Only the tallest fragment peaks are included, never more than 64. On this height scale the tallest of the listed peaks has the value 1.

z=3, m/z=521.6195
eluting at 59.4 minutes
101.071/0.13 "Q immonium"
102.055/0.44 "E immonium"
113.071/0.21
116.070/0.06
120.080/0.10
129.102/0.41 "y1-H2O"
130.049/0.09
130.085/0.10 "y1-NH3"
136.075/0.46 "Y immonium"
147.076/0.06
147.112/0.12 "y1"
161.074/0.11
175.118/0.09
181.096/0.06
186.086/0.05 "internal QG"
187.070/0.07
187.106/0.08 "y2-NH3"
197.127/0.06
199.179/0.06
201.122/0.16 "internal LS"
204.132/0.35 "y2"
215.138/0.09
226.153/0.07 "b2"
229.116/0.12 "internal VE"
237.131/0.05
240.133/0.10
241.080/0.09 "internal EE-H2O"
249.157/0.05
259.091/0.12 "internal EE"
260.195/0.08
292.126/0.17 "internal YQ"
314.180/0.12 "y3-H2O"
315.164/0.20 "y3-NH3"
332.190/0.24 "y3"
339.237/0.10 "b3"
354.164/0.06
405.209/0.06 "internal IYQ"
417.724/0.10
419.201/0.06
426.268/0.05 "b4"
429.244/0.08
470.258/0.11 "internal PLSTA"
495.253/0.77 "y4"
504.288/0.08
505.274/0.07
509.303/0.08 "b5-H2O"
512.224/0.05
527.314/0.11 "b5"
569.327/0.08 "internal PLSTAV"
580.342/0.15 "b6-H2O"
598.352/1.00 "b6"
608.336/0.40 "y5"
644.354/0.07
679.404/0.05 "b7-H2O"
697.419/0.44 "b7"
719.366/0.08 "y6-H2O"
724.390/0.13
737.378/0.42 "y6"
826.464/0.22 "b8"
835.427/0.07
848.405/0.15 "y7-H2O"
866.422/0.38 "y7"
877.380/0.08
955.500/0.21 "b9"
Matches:
1. KPLSTAVEEIYQGK [99%]
Modified residues: none; Molecular formula: C70H115N17O23; Theoretical neutral mass: 1561.8352 Da; Explained intensity: 79%; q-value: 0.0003; Taxon: Blautia producta; Residues the ladder does not order: K1-P2

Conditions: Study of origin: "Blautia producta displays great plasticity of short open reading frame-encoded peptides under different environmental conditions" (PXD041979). The sample comes from Blautia producta ATCC 27340 = DSM 2950. Recorded for this sample: strain: DSM 2950; genome: CP039126; material: cells; time: exponential phase; medium: YCFA; extract: low-molecular-weight fraction, basic depletion (ACN/TEAB). Digestion of the proteins employed trypsin. MS/MS fragmentation: HCD.